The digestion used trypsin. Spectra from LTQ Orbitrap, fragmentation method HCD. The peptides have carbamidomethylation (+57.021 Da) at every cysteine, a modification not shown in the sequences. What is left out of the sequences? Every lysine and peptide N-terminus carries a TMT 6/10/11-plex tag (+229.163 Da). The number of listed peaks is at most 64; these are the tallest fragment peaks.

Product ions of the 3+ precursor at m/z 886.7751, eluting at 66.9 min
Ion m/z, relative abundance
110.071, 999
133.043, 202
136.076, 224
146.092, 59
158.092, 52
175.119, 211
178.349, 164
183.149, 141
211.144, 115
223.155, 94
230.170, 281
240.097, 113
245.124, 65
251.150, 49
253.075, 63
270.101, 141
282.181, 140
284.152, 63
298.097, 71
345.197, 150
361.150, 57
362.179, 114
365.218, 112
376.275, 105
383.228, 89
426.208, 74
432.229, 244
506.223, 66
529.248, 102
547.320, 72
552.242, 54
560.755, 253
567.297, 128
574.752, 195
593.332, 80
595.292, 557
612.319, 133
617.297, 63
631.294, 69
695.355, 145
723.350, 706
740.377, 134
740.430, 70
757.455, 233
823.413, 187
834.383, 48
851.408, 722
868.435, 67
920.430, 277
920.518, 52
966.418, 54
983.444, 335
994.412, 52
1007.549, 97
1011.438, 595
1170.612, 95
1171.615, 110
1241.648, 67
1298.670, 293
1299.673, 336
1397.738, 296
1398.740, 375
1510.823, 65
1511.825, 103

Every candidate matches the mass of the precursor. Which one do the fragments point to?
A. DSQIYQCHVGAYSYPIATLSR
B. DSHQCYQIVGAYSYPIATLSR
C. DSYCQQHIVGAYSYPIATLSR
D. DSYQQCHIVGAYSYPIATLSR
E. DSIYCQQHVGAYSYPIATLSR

Option D, DSYQQCHIVGAYSYPIATLSR. Totals of matched b and y ions: 12 for A, 14 for B, 16 for C, 18 for D and 12 for E.

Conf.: 99%
Ions assigned:
mz,ion
110.071,imm(H)
133.043,imm(C(cam))
136.076,imm(Y)
158.092,y1-NH3
175.119,y1
183.149,PI-CO internal
211.144,PI internal
223.155,HI-CO internal
230.170,cleaved tag
245.124,y2-NH3
251.150,HI internal
270.101,CH-CO internal
282.181,PIA internal
298.097,CH internal
345.197,b1
383.228,PIAT internal
432.229,b2
547.320,y5
567.297,a3
574.752,b7++
595.292,b3
612.319,y11-H2O++
631.294,b8++
695.355,a4
723.350,b4
740.430,y7-NH3
757.455,y7
823.413,a5
834.383,b5-NH3
851.408,b5
920.518,y8
983.444,a6
994.412,b6-NH3
1007.549,y9
1011.438,b6
1170.612,y10
1171.615,y10 M+1
1241.648,y11
1298.670,y12
1299.673,y12 M+1
1397.738,y13
1398.740,y13 M+1
1510.823,y14
1511.825,y14 M+1